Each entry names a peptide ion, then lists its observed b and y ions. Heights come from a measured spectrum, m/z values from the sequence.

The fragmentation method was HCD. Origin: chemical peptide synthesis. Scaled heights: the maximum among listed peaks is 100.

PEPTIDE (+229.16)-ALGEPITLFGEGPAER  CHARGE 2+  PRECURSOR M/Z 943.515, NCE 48
175.119 49 y1
301.207 100 b1
304.162 5 y2
375.199 2 y3
414.291 37 b2
471.313 42 b3
472.251 12 y4
529.273 41 y5
600.355 58 b4
658.315 3 y6
697.408 13 b5
715.337 6 y7
810.492 9 b6
862.405 6 y8
911.540 7 b7
975.489 4 y9
1024.624 2 b8
1076.537 3 y10
1286.674 11 y12
1472.738 1 y14

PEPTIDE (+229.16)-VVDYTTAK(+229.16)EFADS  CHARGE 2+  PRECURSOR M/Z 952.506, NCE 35
221.077 1 y2
329.239 90 b1
428.307 32 b2
543.334 100 b3
668.897 16 b8 2+
706.397 15 b4
733.419 28 b9 2+
806.953 17 b10 2+
807.445 31 b5
842.472 10 b11 2+
899.985 32 b12 2+
908.493 9 b6
925.483 11 y6
979.530 9 b7
996.520 13 y7
1097.568 7 y8
1198.615 6 y9
1361.679 10 y10
1476.706 3 y11
1575.774 3 y12

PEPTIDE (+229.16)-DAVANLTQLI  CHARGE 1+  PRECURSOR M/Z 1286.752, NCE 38
132.102 2 y1
345.197 46 b1
416.234 89 b2
515.303 86 b3
586.340 67 b4
700.383 100 b5
813.467 34 b6
914.514 17 b7
1042.573 9 b8
1155.657 2 b9

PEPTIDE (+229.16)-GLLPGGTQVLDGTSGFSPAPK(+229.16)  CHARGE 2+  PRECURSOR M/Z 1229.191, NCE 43
287.192 41 b1
376.276 14 y1
400.276 84 b2
473.328 100 y2
513.360 54 b3
544.366 5 y3
610.413 2 b4
641.418 20 y4
667.434 4 b5
724.456 4 b6
728.450 8 y5
825.503 4 b7
932.540 2 y7
953.562 10 b8
1019.572 2 y8
1052.630 3 b9
1165.714 1 b10
1177.641 2 y10